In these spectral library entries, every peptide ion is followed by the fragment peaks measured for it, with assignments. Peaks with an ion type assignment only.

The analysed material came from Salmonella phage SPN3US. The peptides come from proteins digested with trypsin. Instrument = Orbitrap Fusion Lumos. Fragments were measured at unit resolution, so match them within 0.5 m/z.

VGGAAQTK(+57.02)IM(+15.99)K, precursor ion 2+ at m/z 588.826
mz:129.1 int:0.332 (a(2))
mz:147.1 int:0.397 (y(1))
mz:186.1 int:0.195 (a(3))
mz:214.2 int:0.732 (b(3))
mz:257.1 int:1.000 (a(4))
mz:285.1 int:0.445 (b(4))
mz:356.3 int:0.264 (b(5))
mz:407.2 int:0.234 (y(3))
mz:446.8 int:0.279 (y(7)++)
mz:482.4 int:0.216 (y(8)++)
mz:484.3 int:0.151 (b(6))
mz:510.8 int:0.450 (y(9)++)
mz:539.4 int:0.893 (y(10)++)
mz:579.9 int:0.631 (parent-H2O++)
mz:592.4 int:0.235 (y(4))
mz:675.4 int:0.180 (y(5)-H2O)
mz:693.4 int:0.734 (y(5))
mz:821.5 int:0.510 (y(6))
mz:892.7 int:0.635 (y(7))
mz:1077.7 int:0.217 (y(10))
Assignment confidence: 0.90